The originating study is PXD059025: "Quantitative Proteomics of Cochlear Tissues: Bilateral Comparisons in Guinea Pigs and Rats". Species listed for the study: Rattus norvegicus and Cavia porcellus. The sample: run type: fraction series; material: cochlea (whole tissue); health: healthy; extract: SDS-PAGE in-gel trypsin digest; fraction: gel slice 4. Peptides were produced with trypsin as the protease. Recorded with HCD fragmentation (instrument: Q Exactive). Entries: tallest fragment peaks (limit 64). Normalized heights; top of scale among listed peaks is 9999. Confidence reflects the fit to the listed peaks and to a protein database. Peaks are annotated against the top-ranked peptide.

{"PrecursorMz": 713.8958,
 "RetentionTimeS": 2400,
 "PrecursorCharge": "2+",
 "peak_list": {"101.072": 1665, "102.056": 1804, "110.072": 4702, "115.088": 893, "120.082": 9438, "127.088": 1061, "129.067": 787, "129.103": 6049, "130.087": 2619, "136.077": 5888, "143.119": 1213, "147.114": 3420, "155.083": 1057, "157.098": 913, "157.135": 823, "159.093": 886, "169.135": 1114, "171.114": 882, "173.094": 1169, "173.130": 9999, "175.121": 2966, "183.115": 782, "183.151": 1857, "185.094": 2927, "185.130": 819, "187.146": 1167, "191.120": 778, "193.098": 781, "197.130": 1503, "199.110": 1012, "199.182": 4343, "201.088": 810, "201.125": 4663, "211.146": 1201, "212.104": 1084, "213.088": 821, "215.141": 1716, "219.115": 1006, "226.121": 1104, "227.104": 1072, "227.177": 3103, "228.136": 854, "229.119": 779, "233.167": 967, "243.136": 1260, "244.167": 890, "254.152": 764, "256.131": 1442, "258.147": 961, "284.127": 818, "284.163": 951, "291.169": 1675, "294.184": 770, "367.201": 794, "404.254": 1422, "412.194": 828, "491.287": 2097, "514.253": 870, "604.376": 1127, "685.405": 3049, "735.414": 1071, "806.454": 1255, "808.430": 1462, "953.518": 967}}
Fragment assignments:
* 147.11 = y(1)
* 291.17 = y(3)
* 404.25 = y(4)
* 491.29 = y(5)
* 604.38 = y(6)
* 735.41 = y(7)
* 806.45 = y(8)
* 953.52 = y(9)
* 201.13 = b(2)
* 129.10 = y(1)-18
* 130.09 = y(1)-17
* 183.12 = b(2)-18
* 284.16 = b(3)-18
* 173.13 = a(2)
* 258.15 = internal-SLG
* 120.08 = F immonium
Proposed peptides: {"SITTAFAMLSLGSK": 0.99}
PTMs: none; Precursor mass error: +16.3 ppm; Backbone bonds with an ion: 9 of 13; Observed mass: 1425.777 Da; Termini: one end was not made by the enzyme; Order not shown by the fragments: S1-I2, T3-A5, G12-S13